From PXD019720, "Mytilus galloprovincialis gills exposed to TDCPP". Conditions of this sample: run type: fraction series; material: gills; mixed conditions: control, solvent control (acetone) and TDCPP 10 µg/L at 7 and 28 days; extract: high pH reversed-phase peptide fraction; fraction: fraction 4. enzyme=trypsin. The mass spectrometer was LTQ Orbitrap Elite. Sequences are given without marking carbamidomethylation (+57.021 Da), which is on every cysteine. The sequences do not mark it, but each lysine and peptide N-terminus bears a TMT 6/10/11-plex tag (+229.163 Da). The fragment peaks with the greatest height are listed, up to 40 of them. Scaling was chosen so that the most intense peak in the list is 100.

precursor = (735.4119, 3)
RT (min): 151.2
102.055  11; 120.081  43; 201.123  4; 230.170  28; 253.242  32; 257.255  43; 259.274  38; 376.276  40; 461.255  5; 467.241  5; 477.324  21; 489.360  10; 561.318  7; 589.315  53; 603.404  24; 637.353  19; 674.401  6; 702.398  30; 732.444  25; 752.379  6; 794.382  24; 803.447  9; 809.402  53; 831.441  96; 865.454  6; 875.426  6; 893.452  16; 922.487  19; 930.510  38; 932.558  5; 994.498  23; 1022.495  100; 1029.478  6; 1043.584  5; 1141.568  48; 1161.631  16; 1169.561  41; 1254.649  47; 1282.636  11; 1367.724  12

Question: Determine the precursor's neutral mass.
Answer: Taking the proton mass 1.00728 off the m/z and then multiplying by 3 gives 2203.214 Da.

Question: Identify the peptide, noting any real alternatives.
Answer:
- SSGQIEVIGGDSLENLK (prob. 99%)

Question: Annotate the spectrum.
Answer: 831.441 b6, 589.315 b4, 1254.649 b11-H2O, 376.276 y1, 930.510 b7, 702.398 b5, 230.170 intact tag, 732.444 y4, 603.404 y3, 1161.631 y9, 102.055 immonium E, 489.360 y2, 803.447 a6, 561.318 a4, 674.401 a5, 1043.584 b8, 461.255 b3, 932.558 y6

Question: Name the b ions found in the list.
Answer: b3, b4, b5, b6, b7 and b8.

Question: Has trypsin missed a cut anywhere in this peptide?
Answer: None present.